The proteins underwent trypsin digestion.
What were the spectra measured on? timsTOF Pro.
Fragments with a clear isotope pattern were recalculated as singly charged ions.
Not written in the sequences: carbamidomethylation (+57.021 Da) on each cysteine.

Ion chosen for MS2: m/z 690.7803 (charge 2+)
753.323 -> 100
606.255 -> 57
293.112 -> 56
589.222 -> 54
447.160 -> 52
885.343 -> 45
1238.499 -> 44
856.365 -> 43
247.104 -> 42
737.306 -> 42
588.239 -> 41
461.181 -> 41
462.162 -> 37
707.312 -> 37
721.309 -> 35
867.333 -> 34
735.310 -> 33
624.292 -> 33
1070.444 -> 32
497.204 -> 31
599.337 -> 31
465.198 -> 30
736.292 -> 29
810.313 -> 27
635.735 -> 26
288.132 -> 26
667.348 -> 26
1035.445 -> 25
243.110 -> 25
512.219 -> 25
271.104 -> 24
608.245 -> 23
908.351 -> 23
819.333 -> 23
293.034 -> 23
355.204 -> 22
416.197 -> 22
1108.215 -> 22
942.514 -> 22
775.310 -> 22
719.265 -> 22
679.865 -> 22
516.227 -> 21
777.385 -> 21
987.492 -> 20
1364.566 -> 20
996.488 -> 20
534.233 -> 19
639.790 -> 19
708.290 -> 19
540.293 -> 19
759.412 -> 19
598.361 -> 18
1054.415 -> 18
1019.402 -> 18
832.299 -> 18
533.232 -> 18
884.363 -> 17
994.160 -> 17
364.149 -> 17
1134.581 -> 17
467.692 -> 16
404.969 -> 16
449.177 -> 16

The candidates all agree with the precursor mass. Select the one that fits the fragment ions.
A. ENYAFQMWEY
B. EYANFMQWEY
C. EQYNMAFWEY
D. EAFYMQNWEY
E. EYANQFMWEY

E.

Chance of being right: 0.99
Matched peaks: {"293.11": "b2", "364.15": "b3", "465.20": "int. FMW", "497.20": "y3", "588.24": "b5-18", "589.22": "b5-17", "606.26": "b5", "735.31": "b6-18", "736.29": "b6-17", "753.32": "b6", "775.31": "y5", "856.37": "a7", "867.33": "b7-17", "884.36": "b7", "1070.44": "b8"}